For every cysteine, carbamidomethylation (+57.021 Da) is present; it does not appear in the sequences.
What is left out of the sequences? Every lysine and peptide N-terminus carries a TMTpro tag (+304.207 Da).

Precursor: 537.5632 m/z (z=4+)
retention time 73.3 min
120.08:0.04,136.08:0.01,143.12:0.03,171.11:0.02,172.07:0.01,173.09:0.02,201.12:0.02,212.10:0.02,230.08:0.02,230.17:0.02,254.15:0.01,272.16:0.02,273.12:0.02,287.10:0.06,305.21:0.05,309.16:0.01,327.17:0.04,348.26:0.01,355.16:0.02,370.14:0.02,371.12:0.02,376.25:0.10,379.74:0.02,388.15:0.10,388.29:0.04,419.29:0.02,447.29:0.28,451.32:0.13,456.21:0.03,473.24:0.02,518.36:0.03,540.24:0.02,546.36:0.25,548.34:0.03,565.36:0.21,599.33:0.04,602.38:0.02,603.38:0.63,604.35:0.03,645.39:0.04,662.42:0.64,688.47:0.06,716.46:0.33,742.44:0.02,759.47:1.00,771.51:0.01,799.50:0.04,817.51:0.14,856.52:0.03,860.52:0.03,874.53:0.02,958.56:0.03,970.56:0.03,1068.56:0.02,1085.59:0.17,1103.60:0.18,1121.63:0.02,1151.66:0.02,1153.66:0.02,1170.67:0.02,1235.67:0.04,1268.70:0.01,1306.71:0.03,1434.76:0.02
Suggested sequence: AAVGLTGNDIATPPNK
ID confidence: confident
Mods: only the fixed ones; Molecular formula: C82[13C]14H161N21[15N]4O29; Backbone bonds with an ion: 13 of 15; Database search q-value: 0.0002; From protein: Microtubule-associated protein 4 (Map4, Q5M7W5); Species: Rattus norvegicus; Neutral mass: 2146.224 Da; Order not fixed by the main ion series: N8-D9, I10-A11
Explained peaks:
- int(AV-CO), 143.12
- int(AV), 171.11
- int(GN), 172.07
- int(AT), 173.09
- int(PN), 212.10
- int(ND), 230.08
- int(GLT-H2O), 254.15
- int(GLT), 272.16
- int(TGN), 273.12
- int(GND), 287.10
- whole tag, 305.21
- int(PPN), 309.16
- a(1), 348.26
- b(1), 376.25
- int(TGND), 388.15
- a(2), 419.29
- b(2), 447.29
- y(1), 451.32
- a(3), 518.36
- b(3), 546.36
- y(2)-NH3, 548.34
- y(2), 565.36
- b(4), 603.38
- y(3)-NH3, 645.39
- y(3), 662.42
- a(5), 688.47
- b(5), 716.46
- y(4)-NH3, 742.44
- y(4), 759.47
- b(6)-H2O, 799.50
- b(6), 817.51
- b(7)-H2O, 856.52
- y(5), 860.52
- b(7), 874.53
- b(8)-H2O, 970.56
- b(9)-H2O, 1085.59
- b(9), 1103.60

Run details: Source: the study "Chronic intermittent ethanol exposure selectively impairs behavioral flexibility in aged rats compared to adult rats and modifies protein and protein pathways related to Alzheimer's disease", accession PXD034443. The sample material stems from Rattus norvegicus. Sample details: material: hippocampus; time: young adult (8 weeks old at start); tmt mix: ethanol gavage and water gavage rats; fraction: 6. Protease used: trypsin. Measured on Q Exactive HF.